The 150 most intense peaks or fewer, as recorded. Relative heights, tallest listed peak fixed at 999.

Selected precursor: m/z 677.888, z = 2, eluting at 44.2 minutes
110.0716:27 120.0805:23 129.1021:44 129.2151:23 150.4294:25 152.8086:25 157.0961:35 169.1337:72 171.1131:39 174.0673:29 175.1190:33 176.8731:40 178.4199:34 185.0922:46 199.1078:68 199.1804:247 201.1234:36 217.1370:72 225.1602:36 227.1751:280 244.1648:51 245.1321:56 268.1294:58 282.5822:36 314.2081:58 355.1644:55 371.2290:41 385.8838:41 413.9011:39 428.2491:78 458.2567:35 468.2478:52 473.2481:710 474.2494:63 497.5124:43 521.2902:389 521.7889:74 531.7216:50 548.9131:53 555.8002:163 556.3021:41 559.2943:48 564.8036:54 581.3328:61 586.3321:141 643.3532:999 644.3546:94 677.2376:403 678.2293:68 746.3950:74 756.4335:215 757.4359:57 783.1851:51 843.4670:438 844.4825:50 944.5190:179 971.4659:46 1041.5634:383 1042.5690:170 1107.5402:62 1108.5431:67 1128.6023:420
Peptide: LLSPTSLGIPNSR
Posterior probability: 99%
Modified residues: none
Theoretical neutral mass: 1353.7616 Da
Matched intensity: 74%
Taxon: Homo sapiens
Order not fixed by the main ion series: P10-S12
Interpreted peaks:
y_1	175.1190
y_4	473.2481
y_5	586.3321
y_6	643.3532
y_7	756.4335
y_8	843.4670
y_9	944.5190
y_10	1041.5634
y_10^2	521.2902
y_11	1128.6023
y_11^2	564.8036
b_2	227.1751
b_3	314.2081
y_11-H2O^2	555.8002
b_6-H2O	581.3328
a_2	199.1804
SP-CO internal	157.0961
LG internal	171.1131
SP internal	185.0922
PT internal	199.1078
LS internal	201.1234
SLGI internal	371.2290
y_4 M+1	474.2494
y_10^2 M+1	521.7889
y_11-H2O^2 M+1	556.3021
y_6 M+1	644.3546
y_7 M+1	757.4359
y_10 M+1	1042.5690

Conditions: Biological source: Homo sapiens. The method of fragmentation was HCD.